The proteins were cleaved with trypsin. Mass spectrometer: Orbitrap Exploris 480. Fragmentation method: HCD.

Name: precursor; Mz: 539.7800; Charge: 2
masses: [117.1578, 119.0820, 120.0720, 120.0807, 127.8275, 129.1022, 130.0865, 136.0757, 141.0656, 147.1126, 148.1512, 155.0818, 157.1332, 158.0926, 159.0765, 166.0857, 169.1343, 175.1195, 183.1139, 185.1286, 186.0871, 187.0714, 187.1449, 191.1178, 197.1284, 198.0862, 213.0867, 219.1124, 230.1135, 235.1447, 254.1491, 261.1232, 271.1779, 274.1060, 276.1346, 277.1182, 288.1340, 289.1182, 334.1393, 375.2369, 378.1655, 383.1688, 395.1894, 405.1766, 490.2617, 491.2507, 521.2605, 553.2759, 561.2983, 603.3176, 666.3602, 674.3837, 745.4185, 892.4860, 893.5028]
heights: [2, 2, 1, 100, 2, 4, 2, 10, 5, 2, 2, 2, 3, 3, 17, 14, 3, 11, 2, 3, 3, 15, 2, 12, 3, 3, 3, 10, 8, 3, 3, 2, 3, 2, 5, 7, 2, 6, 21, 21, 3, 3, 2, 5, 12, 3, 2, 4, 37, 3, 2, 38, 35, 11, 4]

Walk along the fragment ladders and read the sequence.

The neutral mass calculated from the precursor m/z 539.7800 and charge 2+ is 1077.545 Da.

y ions: C-terminus first, starting mass water plus a proton (19.018):
y1 175.1195: +156.1017 = R
y3 375.2369: +200.1174 = perhaps L/I + S, or T + V (order unknown)
y4 490.2617: +115.0248 = D
y5 561.2983: +71.0366 = A
y6 674.3837: +113.0854 = L/I
y7 745.4185: +71.0348 = A
y8 892.4860: +147.0675 = F
Spacing between the final y ion and MH+: 186.07 = perhaps W, or A + D, or E + G (order unknown)

b series | from N-terminus | start H+ (1.007):
b(n) 187.0714: +186.0641 = perhaps W, or A + D, or E + G (order unknown)
b(n) 334.1393: +147.0679 = F
b(n) 405.1766: +71.0373 = A

What the steps support is <186.0641>FALAD<200.1174>R; they leave the rest open. Each L may be isoleucine.

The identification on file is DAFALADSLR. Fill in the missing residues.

- DA: calculated 186.064, observed 186.0641
- SL: calculated 200.116, observed 200.1174
Peptide mass: 1077.545 Da (calculated).

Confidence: 0.99
Matched peaks:
m/z 120.0807: immonium F
m/z 674.3837: y6
m/z 561.2983: y5
m/z 745.4185: y7
m/z 375.2369: y3
m/z 334.1393: b3
m/z 159.0765: a2
m/z 187.0714: b2
m/z 490.2617: y4
m/z 191.1178: int AF-CO
m/z 175.1195: y1
m/z 892.4860: y8
m/z 219.1124: int AF
m/z 405.1766: b4
m/z 185.1286: int AL
m/z 271.1779: y2-NH3
m/z 158.0926: y1-NH3
m/z 157.1332: int AL-CO